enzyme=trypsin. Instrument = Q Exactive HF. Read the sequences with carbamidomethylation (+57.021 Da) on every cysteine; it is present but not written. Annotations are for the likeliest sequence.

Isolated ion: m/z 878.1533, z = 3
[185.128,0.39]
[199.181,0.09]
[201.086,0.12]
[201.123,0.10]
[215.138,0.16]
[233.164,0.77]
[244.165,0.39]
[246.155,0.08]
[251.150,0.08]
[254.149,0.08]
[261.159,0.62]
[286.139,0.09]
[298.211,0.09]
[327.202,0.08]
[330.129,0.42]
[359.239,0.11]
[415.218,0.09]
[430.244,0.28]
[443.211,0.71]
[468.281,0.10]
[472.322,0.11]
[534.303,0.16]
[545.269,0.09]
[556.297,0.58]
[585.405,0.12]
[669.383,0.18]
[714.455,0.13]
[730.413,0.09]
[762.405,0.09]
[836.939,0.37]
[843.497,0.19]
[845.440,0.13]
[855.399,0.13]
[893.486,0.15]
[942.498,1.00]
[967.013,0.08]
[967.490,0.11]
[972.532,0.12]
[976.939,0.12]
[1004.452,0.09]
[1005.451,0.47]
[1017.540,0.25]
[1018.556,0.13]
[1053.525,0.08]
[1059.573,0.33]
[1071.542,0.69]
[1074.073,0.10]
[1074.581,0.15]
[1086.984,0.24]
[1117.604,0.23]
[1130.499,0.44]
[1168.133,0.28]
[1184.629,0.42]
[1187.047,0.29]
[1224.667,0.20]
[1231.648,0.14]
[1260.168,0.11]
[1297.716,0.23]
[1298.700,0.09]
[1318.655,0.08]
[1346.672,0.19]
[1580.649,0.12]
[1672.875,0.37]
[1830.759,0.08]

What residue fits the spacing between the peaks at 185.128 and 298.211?
Subtraction gives 113.083, which matches the residue mass of leucine or isoleucine (L/I) (113.084).

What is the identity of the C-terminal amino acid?
Arginine, symbol R.

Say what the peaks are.
246.155 → y2
359.239 → y3
472.322 → y4
585.405 → y5
714.455 → y6
843.497 → y7
972.532 → y8
1059.573 → y9
1231.648 → y11
1346.672 → y12
1672.875 → y15
836.939 → y15++
893.486 → y16++
967.013 → y17++
1017.540 → y18++
1074.073 → y19++
1117.604 → y20++
1168.133 → y21++
1224.667 → y22++
1260.168 → y23++
185.128 → b2
298.211 → b3
468.281 → b5-H2O
327.202 → internal PTK
1074.581 → y19++ 13C

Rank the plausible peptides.
  IALTSLTFLPTKDTASEEELLIAR [high]

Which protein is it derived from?
26S proteasome non-ATPase regulatory subunit 8 (100115451, A0A7M7H8U9), residues 37 to 60.